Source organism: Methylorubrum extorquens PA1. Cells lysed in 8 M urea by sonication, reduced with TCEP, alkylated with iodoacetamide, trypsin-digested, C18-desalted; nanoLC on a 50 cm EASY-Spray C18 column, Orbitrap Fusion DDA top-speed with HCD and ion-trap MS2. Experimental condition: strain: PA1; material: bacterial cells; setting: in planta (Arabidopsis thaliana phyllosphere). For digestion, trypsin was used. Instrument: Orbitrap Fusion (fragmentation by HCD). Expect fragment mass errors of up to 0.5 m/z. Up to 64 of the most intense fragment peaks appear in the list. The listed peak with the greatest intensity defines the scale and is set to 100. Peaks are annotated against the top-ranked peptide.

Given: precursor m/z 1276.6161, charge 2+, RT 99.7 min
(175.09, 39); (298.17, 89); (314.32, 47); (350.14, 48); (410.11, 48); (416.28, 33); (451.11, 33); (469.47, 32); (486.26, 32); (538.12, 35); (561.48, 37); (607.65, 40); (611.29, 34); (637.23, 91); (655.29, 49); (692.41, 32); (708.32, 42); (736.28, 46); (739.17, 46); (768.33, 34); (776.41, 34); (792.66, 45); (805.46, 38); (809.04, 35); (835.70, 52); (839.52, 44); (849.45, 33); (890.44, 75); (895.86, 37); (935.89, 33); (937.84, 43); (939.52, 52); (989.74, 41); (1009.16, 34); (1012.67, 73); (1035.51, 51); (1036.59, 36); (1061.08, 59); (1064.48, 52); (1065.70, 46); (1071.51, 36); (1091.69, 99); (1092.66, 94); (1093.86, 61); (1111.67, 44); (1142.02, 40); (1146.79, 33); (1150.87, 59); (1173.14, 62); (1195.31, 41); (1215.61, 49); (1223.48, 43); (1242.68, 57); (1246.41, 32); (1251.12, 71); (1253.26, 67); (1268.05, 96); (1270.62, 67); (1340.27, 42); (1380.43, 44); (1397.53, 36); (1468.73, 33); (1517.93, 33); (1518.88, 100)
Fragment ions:
* 175.09 = y1 +R
* 416.28 = y3 +QL
* 792.66 = y6 +NFD
* 1091.69 = y9 +GQN
* 1517.93 = y13
* 736.28 = b6
* 1035.51 = b9 +ADL
* 1518.88 = b14
* 298.17 = b3-H2O
* 1268.05 = precursor-H2O++
* 1036.59 = b9 isotope
Candidates:
  VTDYWAADLPVMVGQNNFDQLR	90%
PTMs: none
Elemental formula: C114H170N30O35S
Calculated mass: 2551.2166 Da
Precursor error: +0.4 ppm
Matched intensity: 21%
Precursor neutral mass: 2551.218 Da
Order taken from the database: V1-A6, A7-L9, P10-V13, Q15-N16, N17-D19, Q20-L21